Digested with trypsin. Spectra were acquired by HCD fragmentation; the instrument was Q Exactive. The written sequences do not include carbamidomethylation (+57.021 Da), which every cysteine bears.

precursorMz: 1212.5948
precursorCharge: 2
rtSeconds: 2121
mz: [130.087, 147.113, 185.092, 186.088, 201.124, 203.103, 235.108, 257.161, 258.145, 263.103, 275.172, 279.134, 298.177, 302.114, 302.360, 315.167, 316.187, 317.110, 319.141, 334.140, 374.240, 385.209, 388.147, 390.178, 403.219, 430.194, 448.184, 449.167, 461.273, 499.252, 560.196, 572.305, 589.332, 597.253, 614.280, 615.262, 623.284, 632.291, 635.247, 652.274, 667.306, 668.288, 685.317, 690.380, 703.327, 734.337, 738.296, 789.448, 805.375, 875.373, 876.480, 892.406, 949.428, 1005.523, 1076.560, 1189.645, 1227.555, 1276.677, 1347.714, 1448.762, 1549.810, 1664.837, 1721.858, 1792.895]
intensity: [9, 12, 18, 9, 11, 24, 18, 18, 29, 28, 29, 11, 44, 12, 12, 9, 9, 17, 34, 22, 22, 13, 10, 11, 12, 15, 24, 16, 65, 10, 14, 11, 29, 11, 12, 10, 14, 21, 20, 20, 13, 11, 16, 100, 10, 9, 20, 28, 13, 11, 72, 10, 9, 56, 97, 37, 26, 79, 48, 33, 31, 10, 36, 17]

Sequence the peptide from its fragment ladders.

For the precursor at m/z 1212.5948 in charge state 2+, the neutral mass is 2423.175 Da.

With water plus a proton (19.018) as the starting point, the y ladder from the C-terminus reads:
y1 147.113: +128.095 = K
y2 275.172: +128.059 = Q
y3 374.240: +99.068 = V
y4 461.273: +87.033 = S
y5 589.332: +128.059 = Q
y6 690.380: +101.048 = T
y7 789.448: +99.068 = V
y8 876.480: +87.032 = S
y9 1005.523: +129.043 = E
y10 1076.560: +71.037 = A
y11 1189.645: +113.085 = L/I
y12 1276.677: +87.032 = S
y13 1347.714: +71.037 = A
y14 1448.762: +101.048 = T
y15 1549.810: +101.048 = T
y16 1664.837: +115.027 = D
y17 1721.858: +57.021 = G
y18 1792.895: +71.037 = A
Remainder from the last y ion to MH+: 631.29 = a stretch of undetermined residues

The b-ion series, read from the N-terminus, with a start of 1.007 (one proton):
b2 203.103: +202.096 = a gap (could be A + M, or T + T, in either order)
b3 316.187: +113.084 = L/I
b4 403.219: +87.032 = S
b6 632.291: +229.072 = a gap (could be D + N, in either order)
b7 703.327: +71.036 = A
b9 875.373: +172.046 = a gap (could be D + G, in either order)

Sequence with mass gaps: <202.096>LS<229.072>AGDTTASLAESVTQSVQK. Any L could be I.

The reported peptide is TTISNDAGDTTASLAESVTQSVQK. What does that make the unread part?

- TT: calculated 202.095, observed 202.096
- ND: calculated 229.070, observed 229.072
Whole peptide: calculated 2423.166 Da, measured 2423.175.

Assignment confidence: 99%
Interpreted peaks:
ion	m/z
y1	147.113
y2	275.172
y3	374.240
y4	461.273
y5	589.332
y6	690.380
y7	789.448
y8	876.480
y9	1005.523
y10	1076.560
y11	1189.645
y12	1276.677
y13	1347.714
y14	1448.762
y15	1549.810
y16	1664.837
y17	1721.858
y18	1792.895
b2	203.103
b3	316.187
b4	403.219
b6	632.291
b7	703.327
b9	875.373
y1-NH3	130.087
y2-H2O	257.161
y2-NH3	258.145
y5-NH3	572.305
b2-H2O	185.092
b3-H2O	298.177
b4-H2O	385.209
b5-H2O	499.252
b6-H2O	614.280
b6-NH3	615.262
b7-H2O	685.317
int(IS)	201.124
int(ISN)	315.167
int(SND)	317.110
int(SNDA)	388.147
int(ISND)	430.194